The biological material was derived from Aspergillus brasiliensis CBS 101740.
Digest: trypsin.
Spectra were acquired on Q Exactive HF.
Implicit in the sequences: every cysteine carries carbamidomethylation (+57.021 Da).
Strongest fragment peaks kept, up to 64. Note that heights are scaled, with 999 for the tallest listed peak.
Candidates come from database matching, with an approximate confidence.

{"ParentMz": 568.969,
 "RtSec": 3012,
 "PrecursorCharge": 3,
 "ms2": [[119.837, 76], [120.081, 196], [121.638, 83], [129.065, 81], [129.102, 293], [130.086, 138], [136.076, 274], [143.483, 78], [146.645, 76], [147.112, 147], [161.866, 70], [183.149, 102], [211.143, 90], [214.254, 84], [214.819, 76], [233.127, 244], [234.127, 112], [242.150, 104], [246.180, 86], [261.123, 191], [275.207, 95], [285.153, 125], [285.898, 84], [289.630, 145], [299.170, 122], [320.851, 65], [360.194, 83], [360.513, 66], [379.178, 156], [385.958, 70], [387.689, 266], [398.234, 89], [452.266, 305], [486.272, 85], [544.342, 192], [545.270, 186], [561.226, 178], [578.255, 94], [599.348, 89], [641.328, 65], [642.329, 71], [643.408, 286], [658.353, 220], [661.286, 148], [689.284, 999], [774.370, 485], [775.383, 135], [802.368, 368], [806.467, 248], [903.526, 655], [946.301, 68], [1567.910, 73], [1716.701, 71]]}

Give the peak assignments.
147.11,y1
246.18,y2
544.34,y5
643.41,y6
806.47,y7
903.53,y8
452.27,y8(2+)
561.23,b5
689.28,b6
802.37,b7
129.10,y1-18
130.09,y1-17
661.29,a6
774.37,a7
183.15,int LP-28
211.14,int LP
233.13,int PY-28
242.15,int QL
261.12,int PY
285.15,int VNA
299.17,int NAI
545.27,int PYVNA
658.35,int PYVNAI
136.08,imm(Y)

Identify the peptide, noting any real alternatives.
#1 SSDRDQLPYVNAIVK	0.99